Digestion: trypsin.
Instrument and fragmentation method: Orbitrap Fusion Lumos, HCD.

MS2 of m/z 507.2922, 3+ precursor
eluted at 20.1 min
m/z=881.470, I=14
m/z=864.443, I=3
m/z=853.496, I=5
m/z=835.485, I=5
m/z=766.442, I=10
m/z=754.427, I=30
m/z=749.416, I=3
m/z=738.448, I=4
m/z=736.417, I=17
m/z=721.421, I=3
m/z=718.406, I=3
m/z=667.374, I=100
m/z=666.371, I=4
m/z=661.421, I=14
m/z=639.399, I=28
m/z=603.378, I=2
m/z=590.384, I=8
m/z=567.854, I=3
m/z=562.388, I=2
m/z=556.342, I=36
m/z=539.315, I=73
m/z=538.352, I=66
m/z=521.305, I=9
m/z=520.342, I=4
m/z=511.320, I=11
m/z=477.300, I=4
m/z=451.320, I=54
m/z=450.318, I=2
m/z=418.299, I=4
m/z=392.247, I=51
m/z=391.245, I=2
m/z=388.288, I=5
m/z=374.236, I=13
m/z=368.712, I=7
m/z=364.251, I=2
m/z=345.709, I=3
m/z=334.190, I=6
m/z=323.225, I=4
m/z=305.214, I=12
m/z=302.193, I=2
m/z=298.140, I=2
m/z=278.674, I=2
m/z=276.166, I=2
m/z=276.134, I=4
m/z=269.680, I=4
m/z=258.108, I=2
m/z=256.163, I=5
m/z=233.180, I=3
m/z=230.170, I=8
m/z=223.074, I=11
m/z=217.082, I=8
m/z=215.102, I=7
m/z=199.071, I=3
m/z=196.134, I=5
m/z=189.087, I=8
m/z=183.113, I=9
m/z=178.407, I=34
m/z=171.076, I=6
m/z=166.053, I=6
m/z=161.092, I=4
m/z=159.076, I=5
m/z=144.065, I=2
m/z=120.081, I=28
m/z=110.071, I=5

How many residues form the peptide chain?
Its length is 8 residues.

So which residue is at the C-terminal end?
K, lysine.

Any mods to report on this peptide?
Yes, this peptide carries a TMTpro tag on the N-terminus and a TMTpro tag on K8.

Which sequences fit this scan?
(tmtpro)-SFQVDTSK(tmtpro)
Confidence: confident
Competing matches: none found

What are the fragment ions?
120.08 = imm. F | 161.09 = internal-TS-CO | 171.08 = internal-TS-H2O | 189.09 = internal-TS | 199.07 = internal-DT-H2O | 215.10 = internal-VD | 217.08 = internal-DT | 269.68 = y2++ | 276.13 = internal-FQ | 305.21 = cleaved tag | 364.25 = a1 | 368.71 = y4-H2O++ | 392.25 = b1 | 451.32 = y1 | 511.32 = a2 | 520.34 = y2-H2O | 521.31 = b2-H2O | 538.35 = y2 | 539.32 = b2 | 639.40 = y3 | 667.37 = b3 | 736.42 = y4-H2O | 738.45 = a4 | 749.42 = b4-NH3 | 754.43 = y4 | 766.44 = b4 | 835.49 = y5-H2O | 853.50 = y5 | 864.44 = b5-NH3 | 881.47 = b5

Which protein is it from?
Filamin-A (FLNA, P21333), residues 1470 to 1477.

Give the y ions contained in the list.
y1, y2, y3, y4 and y5.